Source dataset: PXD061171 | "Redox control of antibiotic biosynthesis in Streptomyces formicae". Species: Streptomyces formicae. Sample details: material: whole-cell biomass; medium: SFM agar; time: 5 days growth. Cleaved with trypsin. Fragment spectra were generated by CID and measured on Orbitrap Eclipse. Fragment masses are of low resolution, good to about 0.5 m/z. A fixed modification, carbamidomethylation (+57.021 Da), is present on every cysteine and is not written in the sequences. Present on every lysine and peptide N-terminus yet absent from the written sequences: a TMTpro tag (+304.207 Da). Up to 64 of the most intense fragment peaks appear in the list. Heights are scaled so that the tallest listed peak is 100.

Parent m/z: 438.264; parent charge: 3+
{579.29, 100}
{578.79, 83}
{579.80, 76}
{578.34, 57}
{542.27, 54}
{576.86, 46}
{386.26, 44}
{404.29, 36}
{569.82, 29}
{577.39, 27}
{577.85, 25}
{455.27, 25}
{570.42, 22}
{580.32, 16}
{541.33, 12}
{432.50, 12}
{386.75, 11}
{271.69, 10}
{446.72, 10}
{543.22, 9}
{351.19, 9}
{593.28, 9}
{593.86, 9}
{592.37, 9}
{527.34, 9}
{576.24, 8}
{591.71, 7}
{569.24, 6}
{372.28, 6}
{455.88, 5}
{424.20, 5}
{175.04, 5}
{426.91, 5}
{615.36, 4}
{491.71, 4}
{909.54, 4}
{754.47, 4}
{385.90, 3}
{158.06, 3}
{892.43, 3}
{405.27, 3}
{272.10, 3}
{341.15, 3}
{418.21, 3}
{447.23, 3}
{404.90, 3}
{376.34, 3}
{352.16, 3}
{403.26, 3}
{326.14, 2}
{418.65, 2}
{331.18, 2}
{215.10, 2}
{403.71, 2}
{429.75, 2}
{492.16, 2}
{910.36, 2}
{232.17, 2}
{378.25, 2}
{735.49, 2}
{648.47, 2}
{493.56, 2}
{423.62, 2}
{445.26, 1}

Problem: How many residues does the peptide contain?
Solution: The peptide has 10 residues.

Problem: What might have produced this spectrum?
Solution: {"VPGGRPNVGR": "secure"}

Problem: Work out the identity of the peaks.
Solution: 158.06 y1-NH3 | 175.04 y1 | 215.10 y2-NH3 | 271.69 y5(2+) or y8(3+) | 331.18 y3 | 376.34 a1 | 386.26 b5(2+) | 404.29 b1 | 432.50 parent-H2O(3+) | 455.27 y9(2+) | 491.71 b7(2+) | 541.33 b8(2+) | 542.27 y5 | 543.22 y5 M+1 | 569.82 b9(2+) | 615.36 b4 | 754.47 b5-NH3 | 909.54 y9 | 910.36 y9 M+1